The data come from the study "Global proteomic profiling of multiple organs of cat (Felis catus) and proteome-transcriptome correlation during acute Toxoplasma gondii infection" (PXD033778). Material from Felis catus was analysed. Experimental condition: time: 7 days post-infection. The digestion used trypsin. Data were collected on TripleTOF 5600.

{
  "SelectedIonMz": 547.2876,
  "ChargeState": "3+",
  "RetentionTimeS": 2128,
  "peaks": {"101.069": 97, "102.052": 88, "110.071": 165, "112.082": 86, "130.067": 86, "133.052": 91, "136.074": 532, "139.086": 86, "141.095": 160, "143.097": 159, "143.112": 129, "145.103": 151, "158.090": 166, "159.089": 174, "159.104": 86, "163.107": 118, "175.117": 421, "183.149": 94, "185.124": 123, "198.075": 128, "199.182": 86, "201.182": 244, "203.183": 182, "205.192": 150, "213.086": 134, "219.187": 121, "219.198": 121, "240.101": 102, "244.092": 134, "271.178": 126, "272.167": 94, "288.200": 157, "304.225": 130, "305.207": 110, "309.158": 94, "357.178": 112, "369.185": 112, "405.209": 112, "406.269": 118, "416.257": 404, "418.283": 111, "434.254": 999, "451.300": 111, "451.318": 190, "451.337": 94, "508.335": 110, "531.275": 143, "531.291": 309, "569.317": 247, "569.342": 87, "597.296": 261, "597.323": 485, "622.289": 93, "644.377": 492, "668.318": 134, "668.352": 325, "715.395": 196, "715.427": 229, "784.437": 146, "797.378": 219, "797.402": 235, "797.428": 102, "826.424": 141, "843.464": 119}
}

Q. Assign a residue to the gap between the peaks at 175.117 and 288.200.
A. The difference is 113.083, which corresponds to leucine or isoleucine (L/I), residue mass 113.084.

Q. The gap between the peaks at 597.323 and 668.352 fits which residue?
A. Here the gap is 71.029, a match for alanine (A) with its residue mass of 71.037.

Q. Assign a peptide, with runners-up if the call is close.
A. {"[+304.2054]-EYAEQALDQLR": "99%"}

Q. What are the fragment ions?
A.
434.254: b1+
136.074: immonium Y
644.377: y5+
597.323: b2+
175.117: y1+
416.257: y3+
668.352: b3+
531.291: y4+
569.317: a2+
797.402: b4+
158.090: y1-NH3+
288.200: y2+
244.092: int DQ
271.178: y2-NH3+
843.464: y7+
357.178: int LDQ
101.069: immonium Q

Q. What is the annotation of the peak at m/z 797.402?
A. m/z 797.402 is assigned as b4+, that is, the first 4 residues (EYAE), charge 1+.

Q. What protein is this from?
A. Acyl-coenzyme A amino acid N-acyltransferase 2-like (MRPL50, A0ABI7WL16), residues 356 to 366.

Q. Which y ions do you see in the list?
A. y1, y2, y3, y4, y5 and y7.